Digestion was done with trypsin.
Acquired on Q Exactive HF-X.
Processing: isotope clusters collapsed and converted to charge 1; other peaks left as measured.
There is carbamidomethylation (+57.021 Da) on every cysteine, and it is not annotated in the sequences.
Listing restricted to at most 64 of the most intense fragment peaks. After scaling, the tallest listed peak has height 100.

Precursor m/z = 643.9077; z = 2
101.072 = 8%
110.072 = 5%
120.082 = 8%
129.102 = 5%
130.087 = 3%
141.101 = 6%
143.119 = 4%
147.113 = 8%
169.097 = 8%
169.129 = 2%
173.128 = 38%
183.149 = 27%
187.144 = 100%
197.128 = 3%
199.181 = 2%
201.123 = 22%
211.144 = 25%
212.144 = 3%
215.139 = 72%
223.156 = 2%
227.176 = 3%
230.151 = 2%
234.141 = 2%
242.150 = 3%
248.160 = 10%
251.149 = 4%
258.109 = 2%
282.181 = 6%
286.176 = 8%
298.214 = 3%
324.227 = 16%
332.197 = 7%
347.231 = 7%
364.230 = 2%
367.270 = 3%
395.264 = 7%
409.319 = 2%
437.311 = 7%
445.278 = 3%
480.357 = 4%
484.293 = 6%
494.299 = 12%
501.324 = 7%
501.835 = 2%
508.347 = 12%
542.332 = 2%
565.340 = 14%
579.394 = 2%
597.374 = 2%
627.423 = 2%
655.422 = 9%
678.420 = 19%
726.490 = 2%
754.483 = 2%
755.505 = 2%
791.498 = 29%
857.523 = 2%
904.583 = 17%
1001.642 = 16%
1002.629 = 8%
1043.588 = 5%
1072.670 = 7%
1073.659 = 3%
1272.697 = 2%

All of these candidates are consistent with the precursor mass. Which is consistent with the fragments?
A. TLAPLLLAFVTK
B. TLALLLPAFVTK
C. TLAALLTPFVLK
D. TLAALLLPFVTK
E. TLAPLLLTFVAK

Answer A: TLAPLLLAFVTK.

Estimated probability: 99%
Fragment annotation: F immonium (120.082), y1-H2O (129.102), y1-NH3 (130.087), int(AP-CO) (141.101), y1 (147.113), int(AP) (169.097), int(VT-CO) (173.128), int(PL-CO) (183.149), a2 (187.144), b2-H2O (197.128), int(LL-CO) (199.181), int(VT) (201.123), int(PL) (211.144), b2 (215.139), int(LL) (227.176), y2-H2O (230.151), y2 (248.160), int(LAP) (282.181), b3 (286.176), int(LLA) (298.214), int(PLL) (324.227), int(LAF) (332.197), y3 (347.231), int(LAPL) (395.264), int(PLLL) (437.311), int(LLAF) (445.278), y4 (494.299), y9++ (501.324), int(PLLLA) (508.347), y5 (565.340), int(PLLLAF) (655.422), y6 (678.420), y7 (791.498), y8 (904.583), y9 (1001.642), y10 (1072.670)